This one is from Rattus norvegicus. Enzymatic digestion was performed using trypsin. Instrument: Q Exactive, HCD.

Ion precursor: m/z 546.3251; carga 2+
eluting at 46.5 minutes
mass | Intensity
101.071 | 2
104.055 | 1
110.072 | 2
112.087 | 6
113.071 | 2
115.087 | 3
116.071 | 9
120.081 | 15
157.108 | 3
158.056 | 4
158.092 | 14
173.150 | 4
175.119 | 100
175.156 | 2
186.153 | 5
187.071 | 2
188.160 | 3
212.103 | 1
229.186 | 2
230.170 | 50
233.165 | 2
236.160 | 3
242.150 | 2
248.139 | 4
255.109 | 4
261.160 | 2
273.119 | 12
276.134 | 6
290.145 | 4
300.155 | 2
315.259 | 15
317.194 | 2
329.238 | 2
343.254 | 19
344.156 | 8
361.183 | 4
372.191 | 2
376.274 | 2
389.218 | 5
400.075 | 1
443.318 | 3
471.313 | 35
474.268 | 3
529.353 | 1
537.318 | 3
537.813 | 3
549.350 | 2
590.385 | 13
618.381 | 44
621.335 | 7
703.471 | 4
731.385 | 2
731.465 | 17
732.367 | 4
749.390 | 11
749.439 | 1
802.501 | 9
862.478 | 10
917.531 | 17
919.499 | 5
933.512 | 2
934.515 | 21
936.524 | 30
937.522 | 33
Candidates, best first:
1. (tmt)-LQFIADR - 0.99
Modifications: a TMT 6/10/11-plex tag on the N-terminus
Formula: C47[13C]4H83N12[15N]O13
Theoretical neutral mass: 1090.6338 Da
Error: +1.7 ppm
Backbone bonds with an ion: 6 of 6
Protein's organism: Rattus norvegicus
Measured neutral mass: 1090.636 Da
Assigned peaks:
ion	m/z
Q immonium	101.071
R-NH3 immonium	112.087
F immonium	120.081
y1-H2O	157.108
y1-NH3	158.092
y1	175.119
internal AD	187.071
tag ion	230.170
internal FI-CO	233.165
internal QF-CO	248.139
internal FI	261.160
y2-NH3	273.119
internal QF	276.134
y2	290.145
internal IAD	300.155
a1	315.259
b1	343.254
y3-NH3	344.156
y3	361.183
internal QFI	389.218
a2	443.318
b2	471.313
y4	474.268
prec-H2O++	537.318
prec-NH3++	537.813
a3	590.385
b3	618.381
y5	621.335
a4	703.471
y6-H2O	731.385
b4	731.465
y6-NH3	732.367
y6	749.390
b5	802.501
b6	917.531